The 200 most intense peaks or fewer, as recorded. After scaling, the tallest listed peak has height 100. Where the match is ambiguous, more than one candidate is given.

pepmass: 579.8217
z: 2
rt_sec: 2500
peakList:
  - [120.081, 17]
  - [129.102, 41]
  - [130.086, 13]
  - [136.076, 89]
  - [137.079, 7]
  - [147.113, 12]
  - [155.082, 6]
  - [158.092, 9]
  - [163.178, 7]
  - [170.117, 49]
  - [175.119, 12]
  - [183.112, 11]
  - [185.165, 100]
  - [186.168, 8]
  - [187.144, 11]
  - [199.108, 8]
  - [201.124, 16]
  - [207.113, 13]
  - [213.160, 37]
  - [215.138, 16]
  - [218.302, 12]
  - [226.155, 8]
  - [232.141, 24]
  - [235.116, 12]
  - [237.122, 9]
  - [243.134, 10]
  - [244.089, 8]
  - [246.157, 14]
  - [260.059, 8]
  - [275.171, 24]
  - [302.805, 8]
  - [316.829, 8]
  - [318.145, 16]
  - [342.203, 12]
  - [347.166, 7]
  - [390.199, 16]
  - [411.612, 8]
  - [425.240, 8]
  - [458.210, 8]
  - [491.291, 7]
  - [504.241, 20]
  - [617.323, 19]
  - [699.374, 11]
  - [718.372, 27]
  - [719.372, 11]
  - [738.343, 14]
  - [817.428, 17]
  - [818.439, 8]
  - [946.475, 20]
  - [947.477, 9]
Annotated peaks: 147.113 = y1, 275.171 = y3, 390.199 = y4, 504.241 = y5, 617.323 = y6, 718.372 = y7, 946.475 = y9, 213.160 = b2, 342.203 = b3, 129.102 = y1-H2O, 130.086 = y1-NH3, 201.124 = y2-NH3, 185.165 = a2, 187.144 = int. TL-CO, 215.138 = int. TL, 243.134 = int. IE, 186.168 = a2 isotope, 719.372 = y7 isotope, 947.477 = y9 isotope
Suggested sequence: VIEVTLNDGAK, very high
Molecular formula: C50H87N13O18; Explained intensity: 49%; Backbone bonds with an ion: 8 of 10; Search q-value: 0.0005; From protein: Glutathione reductase (AFUA_1G15960, Q4WRK8); Location: 127-137

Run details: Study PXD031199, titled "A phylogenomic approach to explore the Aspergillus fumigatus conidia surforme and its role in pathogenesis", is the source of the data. Experimental condition: material: conidial surface peptides (trypsin shaving); medium: potato dextrose agar. The enzyme used for digestion was trypsin. Instrument for these spectra: Q Exactive HF.